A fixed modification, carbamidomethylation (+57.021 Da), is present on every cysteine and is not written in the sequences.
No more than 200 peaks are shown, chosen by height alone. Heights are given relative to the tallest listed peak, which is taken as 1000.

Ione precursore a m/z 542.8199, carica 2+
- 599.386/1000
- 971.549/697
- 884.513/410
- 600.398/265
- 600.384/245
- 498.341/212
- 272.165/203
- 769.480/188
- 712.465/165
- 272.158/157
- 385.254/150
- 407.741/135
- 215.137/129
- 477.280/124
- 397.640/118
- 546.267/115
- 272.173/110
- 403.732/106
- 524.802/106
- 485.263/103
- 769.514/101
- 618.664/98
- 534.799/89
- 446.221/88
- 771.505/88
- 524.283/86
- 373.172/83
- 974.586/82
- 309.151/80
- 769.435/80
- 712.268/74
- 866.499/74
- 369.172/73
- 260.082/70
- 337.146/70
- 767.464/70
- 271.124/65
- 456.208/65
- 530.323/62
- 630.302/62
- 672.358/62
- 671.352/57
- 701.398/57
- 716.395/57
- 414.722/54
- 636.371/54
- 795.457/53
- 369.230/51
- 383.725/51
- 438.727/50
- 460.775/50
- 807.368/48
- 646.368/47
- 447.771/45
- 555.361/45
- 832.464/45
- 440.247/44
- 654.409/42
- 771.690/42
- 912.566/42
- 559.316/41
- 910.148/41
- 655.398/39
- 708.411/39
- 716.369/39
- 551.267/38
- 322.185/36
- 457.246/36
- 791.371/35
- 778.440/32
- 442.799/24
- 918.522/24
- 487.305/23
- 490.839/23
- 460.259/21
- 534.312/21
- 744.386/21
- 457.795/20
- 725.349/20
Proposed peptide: LSDGLTILPR, 0.99
Modifications: none
Molecular formula: C48H85N13O15
Theoretical neutral mass: 1083.6288 Da
Share of listed intensity explained: 45%
Bond coverage: 8 of 9
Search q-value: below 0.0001
Source protein: Repair PSII-family membrane protein (CCNA_03570, A0A0H3CFA7)
Location: 219-228
Protein's organism: Caulobacter vibrioides
Specificity: one end was not made by the enzyme
Order not fixed by the main ion series: P9-R10
Fragment ions: internal-LT = 215.137, internal-GLT = 272.158, y(2) = 272.173, b(4) = 373.172, y(3) = 385.254, y(9)-18^2 = 477.280, y(4) = 498.341, precursor-17^2 = 534.312, y(5) = 599.386, y(6) = 712.465, y(7) = 769.480, b(8)-18 = 795.457, y(8)-18 = 866.499, y(8) = 884.513, y(9) = 971.549

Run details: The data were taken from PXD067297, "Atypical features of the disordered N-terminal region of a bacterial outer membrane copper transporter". Species sampled: Caulobacter vibrioides NA1000. The sample: strain: NA1000; medium: PYE. For digestion, trypsin was used. Instrument: timsTOF Pro.